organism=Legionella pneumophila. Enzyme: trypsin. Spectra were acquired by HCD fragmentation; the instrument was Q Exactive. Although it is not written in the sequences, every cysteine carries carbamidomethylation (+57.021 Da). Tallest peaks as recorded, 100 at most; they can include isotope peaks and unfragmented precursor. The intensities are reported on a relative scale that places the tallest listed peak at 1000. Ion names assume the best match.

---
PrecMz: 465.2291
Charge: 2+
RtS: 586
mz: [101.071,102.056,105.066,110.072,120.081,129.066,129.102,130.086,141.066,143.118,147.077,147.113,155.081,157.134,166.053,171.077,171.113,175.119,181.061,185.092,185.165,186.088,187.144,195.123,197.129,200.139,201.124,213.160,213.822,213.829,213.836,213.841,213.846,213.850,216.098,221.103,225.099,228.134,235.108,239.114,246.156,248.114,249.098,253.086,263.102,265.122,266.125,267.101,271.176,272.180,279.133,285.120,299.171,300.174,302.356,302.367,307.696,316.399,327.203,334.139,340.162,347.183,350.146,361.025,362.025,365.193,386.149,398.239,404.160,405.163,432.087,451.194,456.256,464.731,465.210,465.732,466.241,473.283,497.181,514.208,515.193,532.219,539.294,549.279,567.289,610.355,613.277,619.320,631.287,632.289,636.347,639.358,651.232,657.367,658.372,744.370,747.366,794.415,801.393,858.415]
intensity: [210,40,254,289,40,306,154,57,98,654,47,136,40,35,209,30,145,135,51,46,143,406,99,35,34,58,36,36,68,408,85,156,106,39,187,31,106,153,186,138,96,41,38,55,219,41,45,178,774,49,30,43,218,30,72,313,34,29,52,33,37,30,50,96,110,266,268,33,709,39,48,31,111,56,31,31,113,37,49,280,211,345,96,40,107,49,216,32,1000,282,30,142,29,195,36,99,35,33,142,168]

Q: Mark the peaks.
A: 166.053: y1+ | 267.101: y2+ | 404.160: y3+ | 532.219: y4+ | 631.287: y5+ | 744.370: y6+ | 801.393: y7+ | 858.415: y8+ | 129.066: b2+ | 186.088: b3+ | 299.171: b4+ | 398.239: b5+ | 102.056: y1-CH4SO+ | 340.162: y3-CH4SO+ | 386.149: y3-H2O+ | 514.208: y4-H2O+ | 515.193: y4-NH3+ | 567.289: y5-CH4SO+ | 613.277: y5-H2O+ | 794.415: y8-CH4SO+ | 101.071: a2+ | 271.176: a4+ | 143.118: internal-GI-CO | 171.113: internal-GI | 185.165: internal-IV-CO | 200.139: internal-VQ-CO | 213.160: internal-IV | 221.103: internal-HT-H2O | 228.134: internal-VQ | 239.114: internal-HT | 266.125: internal-QH | 327.203: internal-GGIV | 365.193: internal-VQH | 466.241: internal-VQHT | 110.072: immonium H | 272.180: a4+ 13C | 300.174: b4+ 13C | 405.163: y3+ 13C | 632.289: y5+ 13C

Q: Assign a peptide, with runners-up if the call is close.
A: AGGIVQHTM[Oxidation] (prob. 99%)

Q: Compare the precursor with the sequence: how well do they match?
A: Error in ppm: 0.0 (calculated m/z 465.2291).

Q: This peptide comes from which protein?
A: Large ribosomal subunit protein bL25 (rplY, Q5ZS67), residues 122 to 130.

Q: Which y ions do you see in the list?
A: y1, y2, y3, y4, y5, y6, y7 and y8.